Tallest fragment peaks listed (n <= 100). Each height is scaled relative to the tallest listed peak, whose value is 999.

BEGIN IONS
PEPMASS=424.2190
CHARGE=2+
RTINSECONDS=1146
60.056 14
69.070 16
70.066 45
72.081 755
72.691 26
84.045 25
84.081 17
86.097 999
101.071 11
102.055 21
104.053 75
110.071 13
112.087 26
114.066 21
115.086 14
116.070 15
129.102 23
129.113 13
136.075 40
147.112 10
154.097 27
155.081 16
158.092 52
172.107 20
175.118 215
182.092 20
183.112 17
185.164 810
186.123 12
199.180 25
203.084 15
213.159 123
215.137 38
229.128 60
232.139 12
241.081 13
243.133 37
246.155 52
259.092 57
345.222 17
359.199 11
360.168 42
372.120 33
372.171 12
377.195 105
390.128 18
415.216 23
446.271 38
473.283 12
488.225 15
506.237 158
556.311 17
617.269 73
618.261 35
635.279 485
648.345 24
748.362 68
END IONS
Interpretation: VIEEMAR
Confidence: high, 99%
Next best: none
Chemical formula: C35H62N10O12S; Theoretical neutral mass: 846.4269 Da; Backbone bonds with an ion: 6 of 6; Protein: 2-oxoglutarate:ferredoxin oxidoreductase delta subunit (forD, A0A0K2G932); Position in protein: 52-58; Observed mass: 846.423 Da; Stretches of unproven order: none
Assignments: {"y1 +R": 175.118, "y2 +A": 246.155, "y3 +M": 377.195, "y4 +E": 506.237, "y5 +E": 635.279, "y6 +I": 748.362, "b2 +VI": 213.159, "y1-NH3": 158.092, "y2-NH3": 229.128, "y3-NH3": 360.168, "y4-H2O": 488.225, "y5-H2O": 617.269, "a2": 185.164, "prec-H2O^2+": 415.216, "internal-MA": 203.084, "internal-IE-CO": 215.137, "internal-EE-H2O": 241.081, "internal-IE": 243.133, "internal-EE": 259.092, "internal-EEM-H2O": 372.120, "internal-EEM": 390.128, "imm V": 72.081, "imm E-H2O": 84.045, "imm L/I": 86.097, "imm E": 102.055, "imm M": 104.053, "imm R-NH3": 112.087, "imm R": 129.113}

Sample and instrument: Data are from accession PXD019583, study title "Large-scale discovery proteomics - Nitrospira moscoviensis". Sample from Nitrospira moscoviensis. Experimental condition: run type: fraction series; strain: M-1; genome: NZ_CP011801.1; material: cells; medium: NOB mineral salts medium with nitrite; setting: membrane bioreactor, steady state; extract: soluble protein fraction, high pH reversed-phase fractionated; fraction: high pH fraction 8. Digestion was done with trypsin. The measurements were made on Q Exactive.